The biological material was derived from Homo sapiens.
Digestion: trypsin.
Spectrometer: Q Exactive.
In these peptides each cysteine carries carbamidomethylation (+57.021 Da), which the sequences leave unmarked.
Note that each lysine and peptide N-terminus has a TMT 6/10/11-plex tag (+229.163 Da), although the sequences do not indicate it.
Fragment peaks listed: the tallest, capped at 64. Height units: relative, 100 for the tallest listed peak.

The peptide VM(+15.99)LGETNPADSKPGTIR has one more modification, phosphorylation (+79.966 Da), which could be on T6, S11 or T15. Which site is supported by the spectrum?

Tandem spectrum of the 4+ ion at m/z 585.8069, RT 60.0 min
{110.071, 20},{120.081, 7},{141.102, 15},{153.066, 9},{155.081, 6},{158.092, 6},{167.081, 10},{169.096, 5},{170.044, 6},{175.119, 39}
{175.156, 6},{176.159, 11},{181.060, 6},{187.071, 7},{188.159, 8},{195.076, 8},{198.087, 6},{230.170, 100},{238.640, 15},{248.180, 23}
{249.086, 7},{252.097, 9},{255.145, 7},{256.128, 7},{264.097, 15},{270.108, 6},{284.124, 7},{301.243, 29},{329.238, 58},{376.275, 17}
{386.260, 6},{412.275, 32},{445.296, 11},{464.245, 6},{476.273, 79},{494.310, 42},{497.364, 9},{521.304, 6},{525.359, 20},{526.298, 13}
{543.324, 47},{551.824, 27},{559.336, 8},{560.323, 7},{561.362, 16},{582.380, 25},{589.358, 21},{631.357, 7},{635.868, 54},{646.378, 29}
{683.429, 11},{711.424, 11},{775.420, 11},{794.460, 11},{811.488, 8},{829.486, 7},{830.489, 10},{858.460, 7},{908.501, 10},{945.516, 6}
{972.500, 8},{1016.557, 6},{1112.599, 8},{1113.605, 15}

It sits on T6: VM(+15.99)LGET(+79.97)NPADSKPGTIR. Checked against y7++ at 494.310, y8++ at 551.824 and y10++ at 635.868: T6 fits, no fit for S11. Agreement with y7++ at 494.310, y5 at 543.324 and y10++ at 635.868 is found for T6 but not for T15.

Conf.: very strong
Labelled peaks: 175.119: y1, 543.324: y5, 494.310: y7++, 551.824: y8++, 635.868: y10++, 329.238: b1, 476.273: b2, 589.358: b3, 646.378: b4, 775.420: b5, 158.092: y1-NH3, 526.298: y5-NH3, 412.275: b2-CH4SO, 525.359: b3-CH4SO, 582.380: b4-CH4SO, 711.424: b5-CH4SO, 858.460: b6-H3PO4, 972.500: b7-H3PO4, 301.243: a1, 561.362: a3, 141.102: PA-CO internal, 155.081: PG internal, 169.096: PA internal, 187.071: GE internal, 256.128: PGT internal, 284.124: PAD internal, 445.296: SK internal, 560.323: DSK internal, 631.357: ADSK internal, 230.170: tag ion